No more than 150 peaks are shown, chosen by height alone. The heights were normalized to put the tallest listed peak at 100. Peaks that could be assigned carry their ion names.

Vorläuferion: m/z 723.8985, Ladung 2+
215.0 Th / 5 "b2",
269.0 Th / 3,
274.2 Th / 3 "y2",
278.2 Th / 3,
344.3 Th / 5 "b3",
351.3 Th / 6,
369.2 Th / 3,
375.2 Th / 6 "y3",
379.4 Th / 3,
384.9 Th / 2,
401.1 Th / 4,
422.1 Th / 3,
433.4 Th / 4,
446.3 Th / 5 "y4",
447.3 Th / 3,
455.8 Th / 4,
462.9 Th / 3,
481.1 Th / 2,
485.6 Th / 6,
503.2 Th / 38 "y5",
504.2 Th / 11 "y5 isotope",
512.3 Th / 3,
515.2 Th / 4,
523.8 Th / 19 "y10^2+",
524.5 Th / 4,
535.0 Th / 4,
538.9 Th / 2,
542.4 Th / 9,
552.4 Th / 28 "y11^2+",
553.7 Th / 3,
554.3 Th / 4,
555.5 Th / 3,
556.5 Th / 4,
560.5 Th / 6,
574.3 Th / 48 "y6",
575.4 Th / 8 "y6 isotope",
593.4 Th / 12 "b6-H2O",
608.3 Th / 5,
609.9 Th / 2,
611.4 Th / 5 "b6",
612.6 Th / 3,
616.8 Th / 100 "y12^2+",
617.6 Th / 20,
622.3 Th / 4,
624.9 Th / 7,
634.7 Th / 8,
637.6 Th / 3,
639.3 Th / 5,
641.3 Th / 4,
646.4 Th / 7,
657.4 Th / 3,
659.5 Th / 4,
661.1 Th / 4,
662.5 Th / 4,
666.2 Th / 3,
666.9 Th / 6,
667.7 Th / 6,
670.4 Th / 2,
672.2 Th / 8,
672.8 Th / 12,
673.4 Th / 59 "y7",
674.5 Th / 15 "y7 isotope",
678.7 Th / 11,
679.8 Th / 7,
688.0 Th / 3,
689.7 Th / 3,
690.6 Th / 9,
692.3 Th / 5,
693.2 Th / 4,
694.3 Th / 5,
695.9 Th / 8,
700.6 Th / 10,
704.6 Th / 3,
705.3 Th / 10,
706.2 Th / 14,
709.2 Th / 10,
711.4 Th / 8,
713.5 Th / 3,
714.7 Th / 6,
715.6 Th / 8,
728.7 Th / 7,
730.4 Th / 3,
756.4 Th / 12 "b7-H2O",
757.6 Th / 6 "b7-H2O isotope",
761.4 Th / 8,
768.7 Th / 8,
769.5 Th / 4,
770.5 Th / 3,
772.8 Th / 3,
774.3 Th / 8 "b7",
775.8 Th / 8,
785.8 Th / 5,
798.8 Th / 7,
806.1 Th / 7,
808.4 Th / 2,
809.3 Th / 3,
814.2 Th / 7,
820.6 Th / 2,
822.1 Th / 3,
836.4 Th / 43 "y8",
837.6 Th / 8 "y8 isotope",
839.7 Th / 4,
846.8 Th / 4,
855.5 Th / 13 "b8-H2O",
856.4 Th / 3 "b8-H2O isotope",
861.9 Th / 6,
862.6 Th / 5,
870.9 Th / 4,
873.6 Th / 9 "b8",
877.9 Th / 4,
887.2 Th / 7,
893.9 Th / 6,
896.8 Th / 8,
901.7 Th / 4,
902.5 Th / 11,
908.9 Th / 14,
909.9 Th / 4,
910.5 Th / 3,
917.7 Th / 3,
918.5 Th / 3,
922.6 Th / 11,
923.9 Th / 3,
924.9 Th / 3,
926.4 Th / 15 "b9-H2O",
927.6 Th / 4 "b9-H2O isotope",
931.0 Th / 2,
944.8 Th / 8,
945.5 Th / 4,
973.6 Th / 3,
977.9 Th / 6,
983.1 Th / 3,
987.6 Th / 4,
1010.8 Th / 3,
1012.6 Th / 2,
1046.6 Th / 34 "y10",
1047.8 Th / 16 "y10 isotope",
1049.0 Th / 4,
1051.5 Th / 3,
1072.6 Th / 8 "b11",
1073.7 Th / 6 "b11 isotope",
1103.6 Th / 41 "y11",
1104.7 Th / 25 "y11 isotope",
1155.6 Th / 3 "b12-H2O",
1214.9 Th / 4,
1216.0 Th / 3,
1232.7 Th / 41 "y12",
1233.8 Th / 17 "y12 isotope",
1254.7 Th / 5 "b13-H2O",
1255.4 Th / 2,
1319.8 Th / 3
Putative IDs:
1. TIEGPLYVAGATVR, 99%
Chemical formula: C65H107N17O20
Theoretical neutral mass: 1445.7878 Da
Precursor error: -3.7 ppm
Backbone bonds with an ion: 10 of 13
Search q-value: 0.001
Measured neutral mass: 1445.782 Da

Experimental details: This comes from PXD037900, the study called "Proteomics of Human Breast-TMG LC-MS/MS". The study characterises the proteome of decellularized normal human breast tissue extracellular matrix and the tissue matrix gel hydrogel derived from it, to check that the hydrogel preserves native matrix proteins, especially collagens. Breast tissue from two mastectomy patients was decellularized, freeze-dried and analysed by LC-MS/MS. These runs cover the decellularized matrix samples. Peptides were produced with trypsin as the protease. Fragmentation was done with CID. Low-resolution MS/MS; allow 0.5 m/z on fragment masses.